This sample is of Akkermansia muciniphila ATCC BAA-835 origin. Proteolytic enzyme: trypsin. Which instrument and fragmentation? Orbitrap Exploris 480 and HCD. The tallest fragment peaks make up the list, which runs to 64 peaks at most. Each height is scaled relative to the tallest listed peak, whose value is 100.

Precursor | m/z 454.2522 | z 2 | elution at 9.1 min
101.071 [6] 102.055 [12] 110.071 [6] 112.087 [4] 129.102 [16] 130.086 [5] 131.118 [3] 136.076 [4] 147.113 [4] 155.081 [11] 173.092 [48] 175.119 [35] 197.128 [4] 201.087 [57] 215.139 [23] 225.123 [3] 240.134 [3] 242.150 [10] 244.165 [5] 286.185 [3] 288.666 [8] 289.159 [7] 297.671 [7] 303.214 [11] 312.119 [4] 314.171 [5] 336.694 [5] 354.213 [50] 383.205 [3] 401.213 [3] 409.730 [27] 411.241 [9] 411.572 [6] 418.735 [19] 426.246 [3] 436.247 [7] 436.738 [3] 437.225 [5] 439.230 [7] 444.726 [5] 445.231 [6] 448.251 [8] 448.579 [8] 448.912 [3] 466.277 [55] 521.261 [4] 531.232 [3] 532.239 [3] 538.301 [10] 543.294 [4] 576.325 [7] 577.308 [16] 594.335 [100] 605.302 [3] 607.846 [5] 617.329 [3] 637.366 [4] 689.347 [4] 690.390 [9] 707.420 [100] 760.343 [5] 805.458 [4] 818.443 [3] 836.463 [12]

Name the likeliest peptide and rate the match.
- AEIQYKR - very high, 99%

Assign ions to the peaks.
y1 (175.119) | y2 (303.214) | y3 (466.277) | y4 (594.335) | y4²⁺ (297.671) | y5 (707.420) | y5²⁺ (354.213) | y6 (836.463) | y6²⁺ (418.735) | b2 (201.087) | b3 (314.171) | y2-NH3 (286.185) | y4-H2O (576.325) | y4-NH3 (577.308) | y4-NH3²⁺ (289.159) | y5-NH3 (690.390) | y6-H2O²⁺ (409.730) | a2 (173.092) | internal IQ (242.150) | Imm-Q (101.071) | Imm-E (102.055) | Imm-R-NH3 (112.087) | Imm-Y (136.076)

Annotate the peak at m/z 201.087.
m/z 201.087 corresponds to b2, i.e. the first 2 residues (AE), charge 1+.

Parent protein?
Large ribosomal subunit protein bL34 (rpmH, B2URJ7), residues 48 to 54.

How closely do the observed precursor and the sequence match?
The error is -2.7 ppm relative to the theoretical m/z of 454.2534.

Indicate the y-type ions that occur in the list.
y1, y2, y3, y4, y5 and y6.